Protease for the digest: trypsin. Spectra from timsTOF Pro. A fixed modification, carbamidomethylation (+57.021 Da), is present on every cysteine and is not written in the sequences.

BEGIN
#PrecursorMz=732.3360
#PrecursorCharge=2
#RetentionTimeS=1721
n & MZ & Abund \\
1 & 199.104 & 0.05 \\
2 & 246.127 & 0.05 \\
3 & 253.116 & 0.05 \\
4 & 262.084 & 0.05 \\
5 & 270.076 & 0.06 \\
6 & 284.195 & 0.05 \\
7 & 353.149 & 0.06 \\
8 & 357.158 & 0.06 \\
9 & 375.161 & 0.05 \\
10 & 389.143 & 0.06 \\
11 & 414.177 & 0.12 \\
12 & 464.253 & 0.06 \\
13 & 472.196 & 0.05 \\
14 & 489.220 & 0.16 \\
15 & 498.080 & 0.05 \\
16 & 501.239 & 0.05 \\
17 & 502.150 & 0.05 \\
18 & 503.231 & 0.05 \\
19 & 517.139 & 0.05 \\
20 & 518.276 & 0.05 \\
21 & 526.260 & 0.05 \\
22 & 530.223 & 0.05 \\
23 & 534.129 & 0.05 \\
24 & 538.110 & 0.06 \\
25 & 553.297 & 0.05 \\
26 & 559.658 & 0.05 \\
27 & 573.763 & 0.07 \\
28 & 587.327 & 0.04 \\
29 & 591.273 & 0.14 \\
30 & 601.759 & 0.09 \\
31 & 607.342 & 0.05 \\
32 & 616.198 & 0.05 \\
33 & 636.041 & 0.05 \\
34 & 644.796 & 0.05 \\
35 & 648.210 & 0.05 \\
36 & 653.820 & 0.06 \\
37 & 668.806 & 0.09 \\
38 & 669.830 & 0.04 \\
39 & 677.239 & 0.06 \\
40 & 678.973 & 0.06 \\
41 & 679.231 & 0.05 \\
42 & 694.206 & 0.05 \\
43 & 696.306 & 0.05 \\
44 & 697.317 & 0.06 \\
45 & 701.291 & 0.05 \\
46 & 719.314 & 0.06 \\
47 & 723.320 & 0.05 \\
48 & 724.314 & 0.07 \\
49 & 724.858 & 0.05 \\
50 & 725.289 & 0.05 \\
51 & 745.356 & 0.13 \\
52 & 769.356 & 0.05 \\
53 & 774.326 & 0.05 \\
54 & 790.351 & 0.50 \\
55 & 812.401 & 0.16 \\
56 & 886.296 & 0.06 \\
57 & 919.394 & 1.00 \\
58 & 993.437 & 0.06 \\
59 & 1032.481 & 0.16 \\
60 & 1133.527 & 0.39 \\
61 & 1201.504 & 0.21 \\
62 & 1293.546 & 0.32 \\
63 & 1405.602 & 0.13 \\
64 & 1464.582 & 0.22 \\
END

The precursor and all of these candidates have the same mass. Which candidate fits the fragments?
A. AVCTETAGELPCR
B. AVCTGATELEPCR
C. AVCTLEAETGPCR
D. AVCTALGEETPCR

Answer: C

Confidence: very high, 99%
Interpreted peaks: {"y8": 919.394, "y7": 790.351, "y10": 1133.527, "y11": 1293.546, "y4": 489.220, "b7": 745.356, "b4-H2O": 414.177, "y6": 719.314, "y4-NH3": 472.196, "internal CT": 262.084}